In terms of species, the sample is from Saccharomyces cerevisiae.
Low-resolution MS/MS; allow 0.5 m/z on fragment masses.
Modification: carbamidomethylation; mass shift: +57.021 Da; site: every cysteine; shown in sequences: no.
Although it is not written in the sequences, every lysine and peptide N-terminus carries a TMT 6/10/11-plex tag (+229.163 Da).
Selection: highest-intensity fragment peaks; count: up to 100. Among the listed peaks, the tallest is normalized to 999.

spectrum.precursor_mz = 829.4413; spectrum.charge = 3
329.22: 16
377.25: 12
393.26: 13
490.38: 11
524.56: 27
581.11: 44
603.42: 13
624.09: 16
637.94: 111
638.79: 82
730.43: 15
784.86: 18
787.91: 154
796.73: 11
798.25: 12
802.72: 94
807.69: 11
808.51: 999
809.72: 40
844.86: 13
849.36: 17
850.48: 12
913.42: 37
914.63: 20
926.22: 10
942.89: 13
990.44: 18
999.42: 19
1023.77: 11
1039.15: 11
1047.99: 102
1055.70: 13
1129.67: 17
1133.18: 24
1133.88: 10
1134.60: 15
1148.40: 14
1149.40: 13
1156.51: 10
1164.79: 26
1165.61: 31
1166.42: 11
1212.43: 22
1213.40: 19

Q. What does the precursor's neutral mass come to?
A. 2485.302 Da, the result of (m/z minus 1.00728) times 3.

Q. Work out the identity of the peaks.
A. 524.56 -> b5^2, 581.11 -> b6^2, 637.94 -> b7^2, 787.91 -> b10^2, 913.42 -> y7, 1047.99 -> b14^2, 1212.43 -> y10, 1213.40 -> y10 isotope

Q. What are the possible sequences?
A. FLLSKLNPSDNYQDM(ox)AR, 99%

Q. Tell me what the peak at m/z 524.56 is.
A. At m/z 524.56: b5^2, corresponding to the first 5 residues (FLLSK), charge 2+.